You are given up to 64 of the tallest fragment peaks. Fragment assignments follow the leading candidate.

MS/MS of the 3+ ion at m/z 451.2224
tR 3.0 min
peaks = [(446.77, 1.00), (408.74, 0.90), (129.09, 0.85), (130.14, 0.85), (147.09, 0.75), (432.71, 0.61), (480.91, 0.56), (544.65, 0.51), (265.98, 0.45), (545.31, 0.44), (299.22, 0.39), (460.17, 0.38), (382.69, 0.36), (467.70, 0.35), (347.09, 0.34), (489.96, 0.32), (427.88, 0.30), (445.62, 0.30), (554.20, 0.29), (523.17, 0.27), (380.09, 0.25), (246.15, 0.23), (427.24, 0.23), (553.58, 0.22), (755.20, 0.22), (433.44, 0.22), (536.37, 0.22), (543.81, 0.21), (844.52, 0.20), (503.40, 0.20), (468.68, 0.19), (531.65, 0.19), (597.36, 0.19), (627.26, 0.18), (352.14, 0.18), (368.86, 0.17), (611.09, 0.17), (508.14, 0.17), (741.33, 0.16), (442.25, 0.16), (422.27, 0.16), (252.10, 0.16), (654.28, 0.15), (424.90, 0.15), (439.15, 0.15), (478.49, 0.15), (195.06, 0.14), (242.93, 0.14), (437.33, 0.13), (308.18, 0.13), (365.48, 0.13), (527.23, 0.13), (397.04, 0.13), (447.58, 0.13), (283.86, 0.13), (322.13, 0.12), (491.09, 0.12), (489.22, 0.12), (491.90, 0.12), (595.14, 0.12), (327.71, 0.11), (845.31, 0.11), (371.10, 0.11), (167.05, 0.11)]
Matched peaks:
* 147.09 = y(1)
* 246.15 = y(2)
* 347.09 = y(3)
* 460.17 = y(4)
* 597.36 = y(5)
* 299.22 = y(5)²⁺
* 654.28 = y(6)
* 327.71 = y(6)²⁺
* 741.33 = y(7)
* 371.10 = y(7)²⁺
* 844.52 = y(8)
* 543.81 = y(10)²⁺
* 408.74 = y(11)³⁺
* 129.09 = b(2)
* 265.98 = b(3)
* 380.09 = b(4)
* 508.14 = b(5)
* 611.09 = b(6)
* 755.20 = b(8)
* 446.77 = b(9)²⁺
* 503.40 = b(10)²⁺
* 553.58 = b(11)²⁺
* 442.25 = y(4)-H2O
Best match: AGHNQCSGHLTVK, probability 99%
PTMs: none
Elemental formula: C55H90N20O18S
Share of listed intensity explained: 45%
Protein match: Titin (TTN, Q8WZ42)
Taxon: Homo sapiens

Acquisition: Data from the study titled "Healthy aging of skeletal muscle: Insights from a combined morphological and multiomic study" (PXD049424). Taxonomy: Homo sapiens. The enzyme used for digestion was trypsin. The instrument in this experiment was Orbitrap Fusion Lumos; ions were fragmented by HCD. Fragment m/z values are accurate only to about 0.5.